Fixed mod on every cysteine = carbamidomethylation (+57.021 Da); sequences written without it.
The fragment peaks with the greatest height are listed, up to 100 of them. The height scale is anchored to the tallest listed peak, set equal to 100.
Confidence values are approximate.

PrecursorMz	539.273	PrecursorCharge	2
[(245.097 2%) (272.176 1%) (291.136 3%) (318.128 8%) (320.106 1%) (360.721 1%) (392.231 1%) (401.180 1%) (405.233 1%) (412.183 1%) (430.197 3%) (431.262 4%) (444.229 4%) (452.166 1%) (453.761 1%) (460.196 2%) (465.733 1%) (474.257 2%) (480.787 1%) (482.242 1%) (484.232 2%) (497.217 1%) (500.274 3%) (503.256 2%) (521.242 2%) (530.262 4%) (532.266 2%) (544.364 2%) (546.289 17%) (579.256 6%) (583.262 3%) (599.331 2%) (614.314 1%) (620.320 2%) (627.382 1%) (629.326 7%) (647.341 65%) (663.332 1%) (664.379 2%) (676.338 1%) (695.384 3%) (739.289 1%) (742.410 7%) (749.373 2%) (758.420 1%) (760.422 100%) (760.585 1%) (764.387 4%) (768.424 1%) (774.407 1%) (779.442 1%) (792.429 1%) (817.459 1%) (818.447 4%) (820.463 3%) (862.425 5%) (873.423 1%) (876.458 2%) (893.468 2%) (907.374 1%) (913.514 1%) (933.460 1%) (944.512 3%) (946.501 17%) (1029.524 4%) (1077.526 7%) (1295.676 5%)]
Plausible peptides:
1. MWITN[Deamidated]GGVAK	firm, 99%
Share of listed intensity explained: 65%
Backbone bonds with an ion: 5 of 9
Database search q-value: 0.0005
Marked peaks: 318.128 = b2, 431.262 = y5, 532.266 = b4, 546.289 = y6, 629.326 = y7-H2O, 647.341 = y7, 742.410 = y8-H2O, 760.422 = y8, 946.501 = y9

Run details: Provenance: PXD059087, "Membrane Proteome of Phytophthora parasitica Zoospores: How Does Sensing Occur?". The sample under study is from Phytophthora nicotianae. The sample: material: zoospore cell body membrane fraction; time: zoospore stage; medium: V8 liquid medium, then 2% water agar for 7 days, zoospores released in water; extract: membrane-enriched (Mem-PER), SDS-PAGE gel band in-gel tryptic digest. Digestion enzyme: trypsin. Instrument of acquisition: timsTOF Pro.